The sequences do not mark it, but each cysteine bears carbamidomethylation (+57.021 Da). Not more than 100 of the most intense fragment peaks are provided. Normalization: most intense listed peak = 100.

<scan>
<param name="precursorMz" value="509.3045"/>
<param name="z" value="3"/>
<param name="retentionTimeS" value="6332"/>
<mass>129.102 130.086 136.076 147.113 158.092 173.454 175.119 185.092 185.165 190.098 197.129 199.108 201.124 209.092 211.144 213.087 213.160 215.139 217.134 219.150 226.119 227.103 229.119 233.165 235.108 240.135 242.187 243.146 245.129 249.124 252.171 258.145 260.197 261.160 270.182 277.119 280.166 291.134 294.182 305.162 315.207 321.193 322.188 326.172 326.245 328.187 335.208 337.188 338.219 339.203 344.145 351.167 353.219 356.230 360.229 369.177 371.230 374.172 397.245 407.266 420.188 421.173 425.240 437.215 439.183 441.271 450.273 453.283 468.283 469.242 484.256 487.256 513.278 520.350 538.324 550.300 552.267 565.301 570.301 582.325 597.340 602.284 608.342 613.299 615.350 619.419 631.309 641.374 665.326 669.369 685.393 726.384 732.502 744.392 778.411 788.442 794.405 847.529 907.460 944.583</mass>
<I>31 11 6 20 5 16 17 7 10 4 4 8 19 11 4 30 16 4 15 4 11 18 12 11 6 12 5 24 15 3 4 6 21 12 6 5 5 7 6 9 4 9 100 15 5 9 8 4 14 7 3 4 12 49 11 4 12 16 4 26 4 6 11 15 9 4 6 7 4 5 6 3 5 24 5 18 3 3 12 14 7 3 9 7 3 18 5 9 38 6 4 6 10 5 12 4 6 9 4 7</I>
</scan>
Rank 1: NKIPEPDIVIFLK
Confidence: 99%
Modifications: none
Molecular formula: C73H120N16O19
Share of listed intensity explained: 36%
From protein: dTMP kinase (tmk, D5RBS9)
Position in protein: 133-145
Organism: Fusobacterium nucleatum
Residues the ladder does not order: N1-K2
Explained peaks: 129.10 -> y1-H2O; 130.09 -> y1-NH3; 147.11 -> y1; 226.12 -> b2-NH3; 242.19 -> y2-H2O; 243.15 -> b2; 260.20 -> y2; 326.17 -> internal-PDI; 326.25 -> internal-IVI; 328.19 -> internal-DIV; 338.22 -> b3-H2O; 339.20 -> b3-NH3; 356.23 -> b3; 360.23 -> internal-VIF; 407.27 -> y3; 425.24 -> internal-PDIV; 439.18 -> internal-PEPD; 441.27 -> internal-DIVI; 453.28 -> b4; 520.35 -> y4; 538.32 -> internal-PDIVI; 552.27 -> internal-PEPDI; 565.30 -> b5-NH3; 582.33 -> b5; 619.42 -> y5; 685.39 -> internal-PDIVIF; 732.50 -> y6; 794.41 -> b7; 847.53 -> y7; 944.58 -> y8
Another precursor seems to contribute: EKIPFEIDIDFR [z=3] - 175.12 -> y1; 258.15 -> b2; 322.19 -> y2; 371.23 -> b3; 437.22 -> y3; 468.28 -> b4; 550.30 -> y4; 615.35 -> b5; 665.33 -> y5; 744.39 -> b6; 778.41 -> y6; 907.46 -> y7

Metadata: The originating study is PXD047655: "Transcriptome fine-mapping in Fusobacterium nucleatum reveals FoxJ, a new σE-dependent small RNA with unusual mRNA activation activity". Organism of origin: Fusobacterium nucleatum subsp. nucleatum ATCC 23726. The protease here was trypsin. Instrument: Orbitrap Fusion, HCD.